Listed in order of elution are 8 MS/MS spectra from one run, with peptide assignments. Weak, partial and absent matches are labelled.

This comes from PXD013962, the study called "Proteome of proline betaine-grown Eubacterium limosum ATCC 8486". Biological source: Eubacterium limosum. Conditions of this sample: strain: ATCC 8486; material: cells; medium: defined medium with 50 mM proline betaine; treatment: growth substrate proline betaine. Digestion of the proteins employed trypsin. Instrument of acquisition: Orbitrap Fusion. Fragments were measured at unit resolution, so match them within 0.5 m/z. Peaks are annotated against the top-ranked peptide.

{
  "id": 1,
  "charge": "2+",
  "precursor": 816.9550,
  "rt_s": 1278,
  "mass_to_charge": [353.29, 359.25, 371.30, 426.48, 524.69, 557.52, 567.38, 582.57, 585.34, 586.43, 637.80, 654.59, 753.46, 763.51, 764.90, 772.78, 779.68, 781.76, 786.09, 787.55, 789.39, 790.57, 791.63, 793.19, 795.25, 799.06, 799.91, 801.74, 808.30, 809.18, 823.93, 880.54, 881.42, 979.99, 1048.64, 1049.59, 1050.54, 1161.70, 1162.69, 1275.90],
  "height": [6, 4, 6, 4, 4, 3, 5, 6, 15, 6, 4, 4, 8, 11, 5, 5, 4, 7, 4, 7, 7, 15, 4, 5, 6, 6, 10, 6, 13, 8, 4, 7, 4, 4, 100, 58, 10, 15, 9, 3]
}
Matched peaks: 880.54 [y8], 1048.64 [y10], 1161.70 [y11], 585.34 [b5], 753.46 [b7], 557.52 [a5], 808.30 [precursor-18^2], 586.43 [b5 M+1], 881.42 [y8 M+1], 1049.59 [y10 M+1], 1162.69 [y11 M+1]
Likeliest peptide: KETILPAPESAHAIR
Match probability: 99%
Other candidates: none
Calculated monoisotopic mass: 1631.8995 Da
Precursor mass error: -2.5 ppm
Backbone bonds with an ion: 3 of 14
Neutral mass: 1631.895 Da

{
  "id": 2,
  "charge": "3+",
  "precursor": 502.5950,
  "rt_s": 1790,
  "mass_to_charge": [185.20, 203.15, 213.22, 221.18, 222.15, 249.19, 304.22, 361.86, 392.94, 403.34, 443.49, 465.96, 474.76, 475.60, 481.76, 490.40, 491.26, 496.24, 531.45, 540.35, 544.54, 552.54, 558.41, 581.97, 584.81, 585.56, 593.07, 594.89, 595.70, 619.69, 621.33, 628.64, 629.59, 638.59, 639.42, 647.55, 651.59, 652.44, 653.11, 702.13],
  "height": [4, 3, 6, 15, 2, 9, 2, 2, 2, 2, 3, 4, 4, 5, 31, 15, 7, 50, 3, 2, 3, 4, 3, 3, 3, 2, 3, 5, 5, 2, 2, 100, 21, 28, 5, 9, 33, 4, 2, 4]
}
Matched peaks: 304.22 [y2], 403.34 [y3], 490.40 [y4], 621.33 [y5], 361.86 [y6^2], 474.76 [y8^2], 647.55 [y11^2], 213.22 [b2], 558.41 [b5], 443.49 [b8^2], 638.59 [y11-18^2], 185.20 [a2]
Likeliest peptide: VILTMPETMSVER
Match probability: 99%
Other candidates: none
Calculated monoisotopic mass: 1504.7629 Da
Precursor mass error: +0.2 ppm
Backbone bonds with an ion: 7 of 12
Neutral mass: 1504.763 Da

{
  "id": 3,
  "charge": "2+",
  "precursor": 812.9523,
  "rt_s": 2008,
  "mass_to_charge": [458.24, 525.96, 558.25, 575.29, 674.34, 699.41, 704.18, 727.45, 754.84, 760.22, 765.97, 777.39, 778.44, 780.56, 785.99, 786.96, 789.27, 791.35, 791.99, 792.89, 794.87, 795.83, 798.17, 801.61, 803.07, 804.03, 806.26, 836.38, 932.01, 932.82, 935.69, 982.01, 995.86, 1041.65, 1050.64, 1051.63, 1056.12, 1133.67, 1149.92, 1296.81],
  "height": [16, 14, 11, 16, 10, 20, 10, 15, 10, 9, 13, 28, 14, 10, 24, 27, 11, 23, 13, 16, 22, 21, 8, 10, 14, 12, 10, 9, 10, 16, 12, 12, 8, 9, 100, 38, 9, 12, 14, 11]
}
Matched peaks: 727.45 [y7], 1050.64 [y10], 525.96 [y10^2], 1149.92 [y11], 1296.81 [y12], 699.41 [y13^2], 575.29 [b5], 458.24 [b4-18], 558.25 [b5-17], 1051.63 [y10 M+1]
Likeliest peptide: NITFVPLIGGMGHLR
Match probability: 90%
Other candidates: none
Calculated monoisotopic mass: 1623.8919 Da
Precursor mass error: -1.2 ppm
Backbone bonds with an ion: 5 of 14
Neutral mass: 1623.890 Da

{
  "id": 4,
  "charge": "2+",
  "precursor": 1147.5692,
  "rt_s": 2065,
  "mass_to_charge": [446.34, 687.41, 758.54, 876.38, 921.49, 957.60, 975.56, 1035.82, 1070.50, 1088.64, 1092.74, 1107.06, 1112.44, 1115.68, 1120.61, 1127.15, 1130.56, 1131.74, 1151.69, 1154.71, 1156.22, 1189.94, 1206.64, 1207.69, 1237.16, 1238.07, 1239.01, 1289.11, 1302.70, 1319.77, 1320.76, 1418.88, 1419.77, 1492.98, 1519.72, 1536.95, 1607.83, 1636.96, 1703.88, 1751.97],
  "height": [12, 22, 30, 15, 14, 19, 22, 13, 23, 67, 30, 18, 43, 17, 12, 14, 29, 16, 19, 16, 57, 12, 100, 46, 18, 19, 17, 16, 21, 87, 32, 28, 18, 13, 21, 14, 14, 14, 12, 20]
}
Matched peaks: 446.34 [y4], 687.41 [y6], 758.54 [y7], 921.49 [y8], 1035.82 [y9], 1092.74 [y10], 1206.64 [y11], 1319.77 [y12], 1418.88 [y13], 1636.96 [y15], 1751.97 [y16], 876.38 [b8], 975.56 [b9], 1088.64 [b10], 1607.83 [b15], 1302.70 [y12-17], 957.60 [b9-18], 1519.72 [b14-17], 1703.88 [b16-17], 1207.69 [y11 M+1], 1320.76 [y12 M+1], 1419.77 [y13 M+1]
Likeliest peptide: SLQDVDM(ox)AVINGNYALQADLK
Match probability: 99%
Other candidates: none
Calculated monoisotopic mass: 2293.1260 Da
Precursor mass error: -0.9 ppm
Backbone bonds with an ion: 11 of 20
Neutral mass: 2293.124 Da

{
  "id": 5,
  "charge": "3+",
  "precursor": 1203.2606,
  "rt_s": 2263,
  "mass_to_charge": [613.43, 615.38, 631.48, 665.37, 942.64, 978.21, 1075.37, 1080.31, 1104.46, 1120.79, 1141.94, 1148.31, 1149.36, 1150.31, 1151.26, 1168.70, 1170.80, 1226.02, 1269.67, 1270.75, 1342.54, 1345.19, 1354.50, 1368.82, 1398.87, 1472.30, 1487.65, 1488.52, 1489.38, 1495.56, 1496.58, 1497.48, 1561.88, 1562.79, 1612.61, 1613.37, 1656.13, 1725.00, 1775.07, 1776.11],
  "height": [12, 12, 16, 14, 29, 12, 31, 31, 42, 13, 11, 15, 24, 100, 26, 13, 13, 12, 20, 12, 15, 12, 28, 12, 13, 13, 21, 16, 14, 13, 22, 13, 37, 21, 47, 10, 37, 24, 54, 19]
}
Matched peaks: 665.37 [y6], 1168.70 [y10], 1269.67 [y11], 1368.82 [y12], 942.64 [y17^2], 978.21 [y18^2], 1226.02 [y22^2], 1354.50 [y25^2], 1612.61 [y29^2], 1075.37 [y29^3], 1656.13 [y30^2], 1104.46 [y30^3], 1725.00 [b16], 1120.79 [b21^2], 1342.54 [b25^2], 1472.30 [b27^2], 1345.19 [y25-18^2], 1270.75 [y11 M+1]
Likeliest peptide: ALISPC(cam)C(cam)VGSLRPEIAPGDFVVTDQFINMTSGR
Match probability: 90%
Other candidates: none
Calculated monoisotopic mass: 3606.7633 Da
Precursor mass error: -0.9 ppm
Backbone bonds with an ion: 11 of 32
Organism: Eubacterium limosum
Neutral mass: 3606.760 Da

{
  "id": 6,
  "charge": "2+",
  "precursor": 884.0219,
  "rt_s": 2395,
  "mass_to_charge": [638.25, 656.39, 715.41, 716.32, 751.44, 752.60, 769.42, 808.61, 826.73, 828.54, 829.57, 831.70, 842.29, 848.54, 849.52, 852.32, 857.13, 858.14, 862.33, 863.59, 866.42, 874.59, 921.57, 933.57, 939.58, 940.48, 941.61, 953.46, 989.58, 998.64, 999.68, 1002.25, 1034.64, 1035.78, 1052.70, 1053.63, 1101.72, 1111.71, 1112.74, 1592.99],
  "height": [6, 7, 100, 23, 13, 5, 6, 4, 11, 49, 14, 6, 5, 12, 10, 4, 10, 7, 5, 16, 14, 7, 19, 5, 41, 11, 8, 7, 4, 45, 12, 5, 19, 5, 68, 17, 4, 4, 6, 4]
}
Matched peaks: 715.41 [y7], 828.54 [y8], 941.61 [y9], 998.64 [y10], 1111.71 [y11], 656.39 [b7], 769.42 [b8], 939.58 [b10], 1052.70 [b11], 1592.99 [b17], 831.70 [y17-18^2], 751.44 [b8-18], 808.61 [b9-18], 921.57 [b10-18], 1034.64 [b11-18], 716.32 [y7 M+1], 752.60 [b8-18 M+1], 829.57 [y8 M+1], 940.48 [b10 M+1], 999.68 [y10 M+1], 1035.78 [b11-18 M+1], 1053.63 [b11 M+1]
Likeliest peptide: SVTLAAILGILPSDAAVR
Match probability: 90%
Other candidates: none
Calculated monoisotopic mass: 1766.0302 Da
Precursor mass error: -0.5 ppm
Backbone bonds with an ion: 6 of 17
Neutral mass: 1766.029 Da

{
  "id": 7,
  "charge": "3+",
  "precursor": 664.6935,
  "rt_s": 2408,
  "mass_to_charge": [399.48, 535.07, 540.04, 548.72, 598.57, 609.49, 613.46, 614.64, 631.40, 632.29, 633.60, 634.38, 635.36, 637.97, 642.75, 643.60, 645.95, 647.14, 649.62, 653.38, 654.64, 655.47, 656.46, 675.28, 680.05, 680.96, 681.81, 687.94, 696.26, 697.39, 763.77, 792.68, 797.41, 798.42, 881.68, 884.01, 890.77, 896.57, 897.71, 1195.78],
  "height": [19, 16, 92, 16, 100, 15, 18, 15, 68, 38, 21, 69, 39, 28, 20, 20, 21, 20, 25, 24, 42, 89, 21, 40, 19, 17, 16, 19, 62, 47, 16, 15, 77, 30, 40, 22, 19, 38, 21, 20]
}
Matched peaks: 634.38 [y5], 797.41 [y6], 399.48 [y6^2], 896.57 [y7], 535.07 [y9^2], 890.77 [y16^2], 548.72 [b11^2], 1195.78 [b12], 598.57 [b12^2], 680.05 [b13^2], 609.49 [b6-18], 540.04 [b11-18^2], 798.42 [y6 M+1], 897.71 [y7 M+1]
Likeliest peptide: IVDGLELLATAVYPDQFK
Match probability: 90%
Other candidates: none
Calculated monoisotopic mass: 1991.0615 Da
Precursor mass error: -1.4 ppm
Backbone bonds with an ion: 5 of 17
Neutral mass: 1991.059 Da

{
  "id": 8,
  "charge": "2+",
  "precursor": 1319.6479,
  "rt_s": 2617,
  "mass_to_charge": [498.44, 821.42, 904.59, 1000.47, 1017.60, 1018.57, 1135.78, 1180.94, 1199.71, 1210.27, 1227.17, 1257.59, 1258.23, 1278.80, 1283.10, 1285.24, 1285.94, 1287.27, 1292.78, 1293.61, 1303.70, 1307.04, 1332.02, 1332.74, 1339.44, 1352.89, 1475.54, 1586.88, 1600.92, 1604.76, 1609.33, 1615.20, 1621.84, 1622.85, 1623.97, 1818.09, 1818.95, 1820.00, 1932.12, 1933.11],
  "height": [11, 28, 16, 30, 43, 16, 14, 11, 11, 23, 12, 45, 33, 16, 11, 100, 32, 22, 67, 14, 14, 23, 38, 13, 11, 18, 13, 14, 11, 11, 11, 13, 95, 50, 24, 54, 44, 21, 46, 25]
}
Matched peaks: 1135.78 [y10], 1621.84 [y14], 1818.09 [y16], 1932.12 [y17], 821.42 [b7], 1017.60 [b9], 1604.76 [b14], 1000.47 [b9-17], 1586.88 [b14-18], 1018.57 [b9 M+1], 1622.85 [y14 M+1], 1818.95 [y16 M+1], 1933.11 [y17 M+1]
Likeliest peptide: M(ox)NGQIFNPVPFEITMETLNDALK
Match probability: 60%
Other candidates: none
Neutral mass: 2637.281 Da